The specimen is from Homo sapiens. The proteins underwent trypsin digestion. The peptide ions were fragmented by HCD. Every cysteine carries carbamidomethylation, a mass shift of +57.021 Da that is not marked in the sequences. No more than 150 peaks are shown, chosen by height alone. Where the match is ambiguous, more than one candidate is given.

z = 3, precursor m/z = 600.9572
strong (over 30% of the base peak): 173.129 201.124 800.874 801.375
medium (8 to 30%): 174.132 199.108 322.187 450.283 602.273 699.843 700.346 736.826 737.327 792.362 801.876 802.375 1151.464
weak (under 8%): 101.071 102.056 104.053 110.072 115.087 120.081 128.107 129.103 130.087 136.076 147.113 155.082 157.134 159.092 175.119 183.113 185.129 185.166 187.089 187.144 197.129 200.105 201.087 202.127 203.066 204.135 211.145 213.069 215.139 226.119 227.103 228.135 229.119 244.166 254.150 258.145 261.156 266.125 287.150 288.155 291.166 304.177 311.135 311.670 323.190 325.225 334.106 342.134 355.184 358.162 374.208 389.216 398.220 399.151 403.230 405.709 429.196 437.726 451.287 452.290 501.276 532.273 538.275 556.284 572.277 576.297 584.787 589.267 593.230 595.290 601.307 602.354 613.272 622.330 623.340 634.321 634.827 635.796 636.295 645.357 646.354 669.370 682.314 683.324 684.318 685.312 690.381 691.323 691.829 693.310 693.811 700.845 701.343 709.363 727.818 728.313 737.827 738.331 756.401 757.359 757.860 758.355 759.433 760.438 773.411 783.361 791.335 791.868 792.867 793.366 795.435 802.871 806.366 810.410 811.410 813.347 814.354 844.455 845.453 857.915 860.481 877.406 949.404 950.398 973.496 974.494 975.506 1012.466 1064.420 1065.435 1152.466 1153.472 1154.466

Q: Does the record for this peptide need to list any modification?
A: Negative.

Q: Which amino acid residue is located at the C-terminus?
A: The residue is lysine (K).

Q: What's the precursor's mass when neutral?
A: 1799.850 Da = 3 × (m/z − 1.00728).

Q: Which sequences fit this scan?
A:
* SLSDMVRSDTSGDFRK	99%

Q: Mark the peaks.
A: 147.11 y1, 450.28 y3, 622.33 y5, 311.67 y5++, 709.36 y6, 355.18 y6++, 810.41 y7, 405.71 y7++, 1012.47 y9, 584.79 y10++, 634.32 y11++, 699.84 y12++, 757.36 y13++, 800.87 y14++, 201.12 b2, 288.16 b3, 129.10 y1-H2O, 130.09 y1-NH3, 791.87 y14-H2O++, 792.36 y14-NH3++, 183.11 b2-H2O, 173.13 a2, 203.07 SD internal, 304.18 FR internal, 334.11 SDM internal, 104.05 imm(M), 120.08 imm(F), 174.13 a2 iso1, 202.13 b2 iso1, 451.29 y3 iso1, 452.29 y3 iso2, 634.83 y11++ iso1, 700.35 y12++ iso1, 700.85 y12++ iso2, 701.34 y12++ iso3, 757.86 y13++ iso1, 758.36 y13++ iso2, 792.87 y14-NH3++ iso1, 793.37 y14-NH3++ iso2, 801.38 y14++ iso1, 801.88 y14++ iso2, 802.38 y14++ iso3, 811.41 y7 iso1

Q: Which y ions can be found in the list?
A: y1, y3, y5, y6, y7, y9, y10, y11, y12, y13 and y14.

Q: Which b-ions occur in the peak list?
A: b2 and b3.